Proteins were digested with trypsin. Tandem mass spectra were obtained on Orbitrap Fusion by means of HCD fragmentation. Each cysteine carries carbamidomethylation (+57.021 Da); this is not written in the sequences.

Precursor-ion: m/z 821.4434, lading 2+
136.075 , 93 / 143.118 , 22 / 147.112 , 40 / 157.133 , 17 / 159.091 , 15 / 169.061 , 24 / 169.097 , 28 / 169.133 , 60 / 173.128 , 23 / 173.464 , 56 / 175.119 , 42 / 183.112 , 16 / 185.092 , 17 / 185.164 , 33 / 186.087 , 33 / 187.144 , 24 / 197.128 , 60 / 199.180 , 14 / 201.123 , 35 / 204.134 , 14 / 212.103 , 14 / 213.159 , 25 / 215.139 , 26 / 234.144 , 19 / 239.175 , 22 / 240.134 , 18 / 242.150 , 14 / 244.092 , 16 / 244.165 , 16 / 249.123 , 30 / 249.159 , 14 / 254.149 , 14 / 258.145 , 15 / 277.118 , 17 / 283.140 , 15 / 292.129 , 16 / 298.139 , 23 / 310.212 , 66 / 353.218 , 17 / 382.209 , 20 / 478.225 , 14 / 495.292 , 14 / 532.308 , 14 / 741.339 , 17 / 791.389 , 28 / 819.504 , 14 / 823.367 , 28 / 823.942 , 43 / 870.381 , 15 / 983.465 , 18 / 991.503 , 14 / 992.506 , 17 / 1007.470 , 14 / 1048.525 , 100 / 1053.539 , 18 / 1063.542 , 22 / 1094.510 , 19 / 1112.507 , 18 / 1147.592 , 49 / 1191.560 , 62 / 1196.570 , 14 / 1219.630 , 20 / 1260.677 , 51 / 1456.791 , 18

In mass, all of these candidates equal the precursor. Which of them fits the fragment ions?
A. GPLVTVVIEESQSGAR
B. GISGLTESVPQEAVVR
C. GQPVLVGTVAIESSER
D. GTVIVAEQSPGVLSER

C, namely GQPVLVGTVAIESSER.

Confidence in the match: high
Labelled peaks: 169.06 = b2-NH3 | 175.12 = y1 | 186.09 = b2 | 240.13 = int VGT-H2O | 258.15 = int VGT | 283.14 = b3 | 310.21 = int PVL | 382.21 = b4 | 478.23 = y4 | 495.29 = b5 | 791.39 = y7 | 991.50 = y9 | 992.51 = y9 isotope | 1048.53 = y10 | 1147.59 = y11 | 1260.68 = y12 | 1456.79 = y14